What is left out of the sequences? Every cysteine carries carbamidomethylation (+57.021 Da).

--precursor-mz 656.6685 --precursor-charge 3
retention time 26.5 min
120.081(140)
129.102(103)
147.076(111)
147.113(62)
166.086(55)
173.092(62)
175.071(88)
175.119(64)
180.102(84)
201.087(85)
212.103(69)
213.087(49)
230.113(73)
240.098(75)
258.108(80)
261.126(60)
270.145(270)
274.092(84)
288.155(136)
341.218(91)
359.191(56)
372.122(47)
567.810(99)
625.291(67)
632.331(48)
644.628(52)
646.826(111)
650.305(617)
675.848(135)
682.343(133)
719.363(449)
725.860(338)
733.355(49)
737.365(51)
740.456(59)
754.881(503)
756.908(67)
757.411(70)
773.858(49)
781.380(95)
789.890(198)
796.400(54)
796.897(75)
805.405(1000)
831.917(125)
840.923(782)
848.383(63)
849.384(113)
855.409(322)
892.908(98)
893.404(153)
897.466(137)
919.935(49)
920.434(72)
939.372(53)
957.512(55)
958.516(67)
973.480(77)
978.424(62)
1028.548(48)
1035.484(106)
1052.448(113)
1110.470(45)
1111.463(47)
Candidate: SSLATASSEGHAEPVVNRR (confident, 99%)
Modified residues: none
Chemical formula: C80H134N28O30
Precursor mass error: +0.8 ppm
Matched intensity: 49%
Cleavages seen: 10 of 18
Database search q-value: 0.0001
What each peak is: 147.076 [a2+], 173.092 [AT internal], 175.071 [b2+], 175.119 [y1+], 201.087 [AE internal], 270.145 [b3-H2O+], 288.155 [b3+], 359.191 [b4+], 567.810 [y10++], 632.331 [y11++], 675.848 [y12++], 719.363 [y13++], 740.456 [y6+], 754.881 [y14++], 796.400 [y15-H2O++], 796.897 [y15-NH3++], 805.405 [y15++], 831.917 [y16-H2O++], 840.923 [y16++], 897.466 [y17++]

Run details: Origin (species): Mus musculus. Conditions of this sample: strain: Min6; material: pancreatic beta cell line cells; treatment: anti-Flag pull-down; extract: Flag immunoprecipitation eluate. The digestion used trypsin. Run on Orbitrap Fusion Lumos, fragmented with HCD.